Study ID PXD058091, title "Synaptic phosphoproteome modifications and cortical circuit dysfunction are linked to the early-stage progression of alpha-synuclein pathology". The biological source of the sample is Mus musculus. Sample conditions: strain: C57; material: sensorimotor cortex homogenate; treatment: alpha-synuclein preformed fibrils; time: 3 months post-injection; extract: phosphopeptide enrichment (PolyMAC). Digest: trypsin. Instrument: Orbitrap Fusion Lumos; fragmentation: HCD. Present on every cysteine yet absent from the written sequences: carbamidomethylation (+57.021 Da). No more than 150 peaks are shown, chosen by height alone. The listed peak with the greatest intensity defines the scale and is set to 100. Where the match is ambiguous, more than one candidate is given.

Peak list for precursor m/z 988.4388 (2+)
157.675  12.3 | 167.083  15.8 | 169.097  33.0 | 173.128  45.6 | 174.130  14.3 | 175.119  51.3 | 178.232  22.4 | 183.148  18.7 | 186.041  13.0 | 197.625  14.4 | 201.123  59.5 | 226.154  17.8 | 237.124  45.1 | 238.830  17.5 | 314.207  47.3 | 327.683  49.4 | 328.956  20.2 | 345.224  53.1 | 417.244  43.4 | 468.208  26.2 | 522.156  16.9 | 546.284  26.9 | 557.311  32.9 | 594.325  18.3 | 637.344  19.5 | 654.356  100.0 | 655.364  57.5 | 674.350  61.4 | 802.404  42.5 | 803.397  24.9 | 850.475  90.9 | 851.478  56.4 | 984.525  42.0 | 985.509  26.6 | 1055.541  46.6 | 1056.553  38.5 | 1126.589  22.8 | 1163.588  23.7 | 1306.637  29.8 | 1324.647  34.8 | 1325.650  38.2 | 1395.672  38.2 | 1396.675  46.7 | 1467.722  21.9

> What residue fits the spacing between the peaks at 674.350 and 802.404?
A gap of 128.054 fits glutamine (Q), residue mass 128.059.

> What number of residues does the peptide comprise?
18 residues.

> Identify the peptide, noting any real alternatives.
SLLAAES[+79.9663]AAS[+79.9663]LQGAELER
Posterior probability: 99%

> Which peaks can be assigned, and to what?
173.128 a2 | 174.130 a2 isotope | 175.119 y1 | 201.123 b2 | 314.207 b3 | 417.244 y3 | 546.284 y4 | 674.350 y6 | 802.404 y7 | 1055.541 y10-H3PO4 | 1056.553 y10-H3PO4 isotope | 1126.589 y11-H3PO4

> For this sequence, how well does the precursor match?
The computed m/z is 988.4423; the error is therefore -3.6 ppm.

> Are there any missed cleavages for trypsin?
Missed sites: 0.